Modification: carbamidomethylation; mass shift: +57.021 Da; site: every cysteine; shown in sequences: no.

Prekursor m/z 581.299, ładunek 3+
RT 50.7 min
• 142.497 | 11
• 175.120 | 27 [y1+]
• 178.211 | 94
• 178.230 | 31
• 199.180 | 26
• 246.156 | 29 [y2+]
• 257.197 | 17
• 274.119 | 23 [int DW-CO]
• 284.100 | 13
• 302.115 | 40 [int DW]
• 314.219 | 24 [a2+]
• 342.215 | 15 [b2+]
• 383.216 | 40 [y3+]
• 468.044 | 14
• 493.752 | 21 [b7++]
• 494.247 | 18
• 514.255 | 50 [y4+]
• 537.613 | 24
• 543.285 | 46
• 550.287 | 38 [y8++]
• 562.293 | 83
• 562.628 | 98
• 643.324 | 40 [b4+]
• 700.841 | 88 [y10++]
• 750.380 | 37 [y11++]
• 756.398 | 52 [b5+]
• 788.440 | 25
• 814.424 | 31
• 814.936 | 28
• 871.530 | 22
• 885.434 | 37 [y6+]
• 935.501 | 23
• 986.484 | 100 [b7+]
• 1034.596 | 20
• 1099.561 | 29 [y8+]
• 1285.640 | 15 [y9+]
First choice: K(+114.04)VDWLTEK(+114.04)MHAR (90%)
PTMs: a diglycine remnant of ubiquitin on K1 and a diglycine remnant of ubiquitin on K8 | Molecular formula: C75H120N24O22S | Calculated monoisotopic mass: 1740.8730 Da | Share of listed intensity explained: 53% | Bonds covered: 11 of 11 | Neutral mass: 1740.875 Da | Order not fixed by the main ion series: none

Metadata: Organism: Homo sapiens. Sample conditions: strain: HEK293T; material: cells; genotype: mysterin RZ finger mutant (H4509A) overexpression; extract: K-ε-GG ubiquitin remnant peptide enrichment. Proteins were proteolysed with trypsin. The spectra come from Orbitrap Fusion Lumos, and fragmentation was by HCD.